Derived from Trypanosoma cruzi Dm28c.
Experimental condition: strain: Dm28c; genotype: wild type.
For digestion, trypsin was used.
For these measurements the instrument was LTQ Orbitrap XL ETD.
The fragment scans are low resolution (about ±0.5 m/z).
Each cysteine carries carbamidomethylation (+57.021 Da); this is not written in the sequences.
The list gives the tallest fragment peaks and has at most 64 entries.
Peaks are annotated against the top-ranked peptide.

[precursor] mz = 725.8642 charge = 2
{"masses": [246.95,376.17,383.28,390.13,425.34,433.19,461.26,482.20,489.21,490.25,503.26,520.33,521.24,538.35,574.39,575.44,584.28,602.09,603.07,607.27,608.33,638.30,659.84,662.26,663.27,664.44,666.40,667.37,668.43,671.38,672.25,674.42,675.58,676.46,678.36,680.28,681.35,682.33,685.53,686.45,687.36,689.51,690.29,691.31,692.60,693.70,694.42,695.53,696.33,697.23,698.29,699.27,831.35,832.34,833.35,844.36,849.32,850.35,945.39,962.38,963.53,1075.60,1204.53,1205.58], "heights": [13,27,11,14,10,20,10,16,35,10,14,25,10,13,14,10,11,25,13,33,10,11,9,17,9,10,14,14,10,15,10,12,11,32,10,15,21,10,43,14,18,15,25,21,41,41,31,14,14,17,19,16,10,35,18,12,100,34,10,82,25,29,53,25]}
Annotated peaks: 433.19: y4, 520.33: y5, 607.27: y6, 849.32: y8, 425.34: y8^2, 962.38: y9, 1075.60: y10, 538.35: y10^2, 1204.53: y11, 676.46: y12^2, 246.95: b2, 376.17: b3, 489.21: b4, 602.09: b5, 844.36: b7, 503.26: y5-17, 831.35: y8-18, 945.39: y9-17, 584.28: b5-18, 461.26: a4, 574.39: a5, 490.25: b4 M+1, 521.24: y5 M+1, 603.07: b5 M+1, 608.33: y6 M+1, 850.35: y8 M+1, 963.53: y9 M+1, 1205.58: y11 M+1
Top hit: VM(ox)ELLQNSSSAQK
Confidence: 99%
Not ruled out: none found
Mods: oxidation on M2; Formula: C59H103N17O23S; Calculated mass: 1449.7133 Da; Mass error: +0.3 ppm; Bond coverage: 8 of 12; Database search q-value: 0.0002; From protein: 2-amino-3-ketobutyrate coenzyme A ligase, mitochondrial (TCDM_09537, V5BEA8); Position in protein: 295-307; Taxon: Trypanosoma cruzi